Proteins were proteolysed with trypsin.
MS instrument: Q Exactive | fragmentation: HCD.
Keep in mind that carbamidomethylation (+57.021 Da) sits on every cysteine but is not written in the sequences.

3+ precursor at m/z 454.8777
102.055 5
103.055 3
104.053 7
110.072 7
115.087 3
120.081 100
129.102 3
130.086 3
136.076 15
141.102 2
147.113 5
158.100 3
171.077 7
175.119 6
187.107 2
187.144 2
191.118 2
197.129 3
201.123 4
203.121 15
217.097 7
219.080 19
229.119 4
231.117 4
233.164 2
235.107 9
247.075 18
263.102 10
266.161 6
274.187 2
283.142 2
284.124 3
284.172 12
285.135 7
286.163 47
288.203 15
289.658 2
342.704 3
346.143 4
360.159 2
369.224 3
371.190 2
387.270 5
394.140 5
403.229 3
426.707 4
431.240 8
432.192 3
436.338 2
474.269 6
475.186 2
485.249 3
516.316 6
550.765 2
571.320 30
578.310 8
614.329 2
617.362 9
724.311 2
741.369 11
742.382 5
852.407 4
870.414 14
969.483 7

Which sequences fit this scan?
FDMVEYFFHK
Certainty: 99%
Also possible: none found

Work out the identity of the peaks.
- 102.055: imm(E)
- 104.053: imm(M)
- 110.072: imm(H)
- 120.081: imm(F)
- 129.102: y1-H2O
- 130.086: y1-NH3
- 136.076: imm(Y)
- 147.113: y1
- 201.123: int(VE-CO)
- 203.121: int(MV-CO)
- 219.080: int(DM-CO)
- 229.119: int(VE)
- 231.117: int(MV)
- 235.107: a2
- 247.075: int(DM)
- 263.102: b2
- 266.161: y2-H2O
- 284.172: y2
- 285.135: int(FH)
- 289.658: y4^2
- 346.143: int(DMV)
- 360.159: int(MVE)
- 371.190: y5^2
- 394.140: b3
- 426.707: y6-H2O^2
- 431.240: y3
- 475.186: int(DMVE)
- 485.249: y7^2
- 550.765: y8^2
- 578.310: y4
- 741.369: y5
- 852.407: y6-H2O
- 870.414: y6
- 969.483: y7